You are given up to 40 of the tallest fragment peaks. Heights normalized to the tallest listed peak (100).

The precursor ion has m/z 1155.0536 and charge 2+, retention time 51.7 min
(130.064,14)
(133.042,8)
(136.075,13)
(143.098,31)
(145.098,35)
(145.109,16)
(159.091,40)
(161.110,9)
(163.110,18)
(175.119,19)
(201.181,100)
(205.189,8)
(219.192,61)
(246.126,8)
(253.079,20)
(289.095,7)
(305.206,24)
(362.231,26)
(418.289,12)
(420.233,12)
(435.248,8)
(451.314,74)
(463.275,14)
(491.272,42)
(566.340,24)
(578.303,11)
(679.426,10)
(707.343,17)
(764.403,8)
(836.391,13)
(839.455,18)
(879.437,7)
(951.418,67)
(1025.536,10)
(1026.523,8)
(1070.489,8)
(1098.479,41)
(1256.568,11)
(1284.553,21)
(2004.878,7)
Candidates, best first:
- [iTRAQ8plex]-GESEEDFWWC[Carbamidomethyl]IDK[iTRAQ8plex], probability 99%
Precursor error: -0.2 ppm; Explained intensity: 51%; Cleavages seen: 12 of 12; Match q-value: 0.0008; Precursor neutral mass: 2308.093 Da
Interpreted peaks: 133.042 imm(C(cam)), 159.091 imm(W), 362.231 b1, 451.314 y1, 463.275 a2, 491.272 b2, 566.340 y2, 578.303 b3, 679.426 y3, 707.343 b4, 836.391 b5, 839.455 y4, 951.418 b6, 1025.536 y5, 1070.489 a7, 1098.479 b7, 1256.568 a8, 1284.553 b8

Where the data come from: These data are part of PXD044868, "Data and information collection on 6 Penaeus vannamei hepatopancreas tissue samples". The sample material stems from Penaeus vannamei. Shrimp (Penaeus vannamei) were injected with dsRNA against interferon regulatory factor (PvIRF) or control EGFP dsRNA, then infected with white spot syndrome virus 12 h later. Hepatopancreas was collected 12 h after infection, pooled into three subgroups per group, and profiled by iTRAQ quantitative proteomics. Conditions of this sample: material: hepatopancreas; treatment: white spot syndrome virus infection; time: 12 h post infection. The proteins were cleaved with trypsin. What were the spectra measured on? Q Exactive HF.